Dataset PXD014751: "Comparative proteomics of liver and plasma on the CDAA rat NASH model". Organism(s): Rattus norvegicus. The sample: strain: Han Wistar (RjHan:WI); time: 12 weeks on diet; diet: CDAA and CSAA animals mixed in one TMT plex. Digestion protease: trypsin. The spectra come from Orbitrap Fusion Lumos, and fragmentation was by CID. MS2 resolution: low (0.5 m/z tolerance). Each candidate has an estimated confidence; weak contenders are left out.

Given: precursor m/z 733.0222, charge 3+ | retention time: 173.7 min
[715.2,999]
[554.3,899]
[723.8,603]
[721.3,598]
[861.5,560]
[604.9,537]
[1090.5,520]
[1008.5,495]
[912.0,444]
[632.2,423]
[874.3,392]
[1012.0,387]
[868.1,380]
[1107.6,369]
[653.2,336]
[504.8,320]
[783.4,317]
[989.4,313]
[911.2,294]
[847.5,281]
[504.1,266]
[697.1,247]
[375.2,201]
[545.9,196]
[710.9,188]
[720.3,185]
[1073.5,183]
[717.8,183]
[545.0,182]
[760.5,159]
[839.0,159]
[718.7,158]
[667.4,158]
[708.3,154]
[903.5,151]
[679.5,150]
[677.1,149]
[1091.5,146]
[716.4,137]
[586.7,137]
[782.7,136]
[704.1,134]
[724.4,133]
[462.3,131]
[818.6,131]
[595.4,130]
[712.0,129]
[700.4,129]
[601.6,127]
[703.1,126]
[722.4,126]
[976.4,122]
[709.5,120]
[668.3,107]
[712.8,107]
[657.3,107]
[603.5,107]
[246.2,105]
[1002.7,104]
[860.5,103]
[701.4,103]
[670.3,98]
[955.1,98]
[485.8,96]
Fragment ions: 246.2 -> y2; 375.2 -> y3; 504.1 -> y4; 632.2 -> y5; 760.5 -> y6; 874.3 -> y7; 989.4 -> y8; 1090.5 -> y9; 545.9 -> y9++; 595.4 -> y10++; 603.5 -> b3; 861.5 -> b5; 1008.5 -> b6; 1107.6 -> b7; 604.9 -> b8++; 783.4 -> b11++; 847.5 -> b12++; 912.0 -> b13++; 976.4 -> b14++; 1012.0 -> b15++; 653.2 -> b9-H2O++; 462.3 -> a2; 1091.5 -> y9 iso1
Candidate: [TMT6plex]-YPLEEFVTDNQQEEAR (99%)
Formula: C93[13C]4H146N23[15N]O34
Calculated monoisotopic mass: 2196.0538 Da
Mass error: -4.1 ppm
Bond coverage: 12 of 15
Organism: Rattus norvegicus
Measured neutral mass: 2196.045 Da